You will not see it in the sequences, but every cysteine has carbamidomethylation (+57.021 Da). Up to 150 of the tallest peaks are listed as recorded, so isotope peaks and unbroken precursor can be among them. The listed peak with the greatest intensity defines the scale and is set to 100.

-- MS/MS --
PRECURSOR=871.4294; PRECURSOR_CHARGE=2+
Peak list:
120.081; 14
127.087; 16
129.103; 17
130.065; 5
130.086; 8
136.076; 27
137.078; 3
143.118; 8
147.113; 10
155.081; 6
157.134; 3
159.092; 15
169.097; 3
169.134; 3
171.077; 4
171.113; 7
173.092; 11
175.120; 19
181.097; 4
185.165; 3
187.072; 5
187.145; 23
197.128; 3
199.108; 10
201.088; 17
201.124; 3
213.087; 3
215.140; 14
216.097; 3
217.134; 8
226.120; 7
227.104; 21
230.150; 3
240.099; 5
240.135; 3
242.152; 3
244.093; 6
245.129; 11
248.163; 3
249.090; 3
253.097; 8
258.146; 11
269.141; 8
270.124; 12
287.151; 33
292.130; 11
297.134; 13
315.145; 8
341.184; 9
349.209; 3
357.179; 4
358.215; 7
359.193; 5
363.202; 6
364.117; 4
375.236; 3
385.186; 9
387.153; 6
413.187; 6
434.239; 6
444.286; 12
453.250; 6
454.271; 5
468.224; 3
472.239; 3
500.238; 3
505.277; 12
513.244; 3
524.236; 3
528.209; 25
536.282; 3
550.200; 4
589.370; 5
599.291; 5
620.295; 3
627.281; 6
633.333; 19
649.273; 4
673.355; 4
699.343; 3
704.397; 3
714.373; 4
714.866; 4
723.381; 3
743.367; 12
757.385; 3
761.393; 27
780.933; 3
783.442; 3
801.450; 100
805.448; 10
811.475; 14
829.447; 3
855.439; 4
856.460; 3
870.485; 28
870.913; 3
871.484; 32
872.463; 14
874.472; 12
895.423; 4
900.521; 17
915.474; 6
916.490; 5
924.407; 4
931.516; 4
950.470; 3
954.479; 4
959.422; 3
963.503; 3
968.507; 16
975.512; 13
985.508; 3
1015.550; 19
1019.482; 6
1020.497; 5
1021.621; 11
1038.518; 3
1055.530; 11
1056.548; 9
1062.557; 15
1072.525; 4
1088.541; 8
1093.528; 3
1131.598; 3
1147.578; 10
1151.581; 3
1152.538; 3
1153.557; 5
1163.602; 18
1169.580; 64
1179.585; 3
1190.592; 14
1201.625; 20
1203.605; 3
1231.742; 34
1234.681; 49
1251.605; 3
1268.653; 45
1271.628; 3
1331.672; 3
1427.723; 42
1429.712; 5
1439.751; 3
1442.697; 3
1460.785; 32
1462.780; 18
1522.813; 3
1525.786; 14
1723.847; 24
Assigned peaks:
129.10  y1-H2O+
130.09  y1-NH3+
147.11  y1+
159.09  imm W
230.15  y2-H2O+
248.16  y2+
287.15  a2+
297.13  b2-H2O+
315.15  b2+
349.21  y3+
413.19  internal-WPE
444.29  y4-H2O+
453.25  internal-PGGQL
528.21  internal-PEWD
627.28  internal-PEWDV
704.40  y7+
714.37  y13++
783.44  y8-H2O+
801.45  y8+
900.52  y9+
924.41  b7-NH3+
1015.55  y10+
1201.63  y11+
1427.72  y13+
Possible peptides:
1. QWPEWDVPGGQLTTK [90%]
PTMs: none; Formula: C80H116N20O24; Mass error: -1.7 ppm; Cleavages seen: 9 of 14; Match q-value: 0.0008; Neutral mass: 1740.844 Da; Order taken from the database: Q1-W2, P3-E4, G9-L12

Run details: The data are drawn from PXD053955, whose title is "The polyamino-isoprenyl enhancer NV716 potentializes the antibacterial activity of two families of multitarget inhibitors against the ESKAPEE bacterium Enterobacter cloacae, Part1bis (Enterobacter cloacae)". Organism: Enterobacter cloacae. The study tests whether the membrane-permeabilizing enhancer NV716 lets oxadiazolone (OX) and cyclipostin/cyclophostin (CyC) inhibitors act on Enterobacter cloacae. It identifies their protein targets by click-chemistry activity-based protein profiling. Cultures were treated with alkyne probes iBPyneOX or CyC32yne plus NV716, or DMSO plus NV716 as the control. Biotin-clicked proteins were enriched on streptavidin and compared by label-free quantification. Conditions of this sample: strain: ATCC 23355; material: cell lysate; extract: streptavidin enrichment of click-labelled proteins. The proteins underwent trypsin digestion. The measurements were made on Q Exactive Plus. Where isotope peaks gave a fragment's charge, it was converted to its singly charged m/z.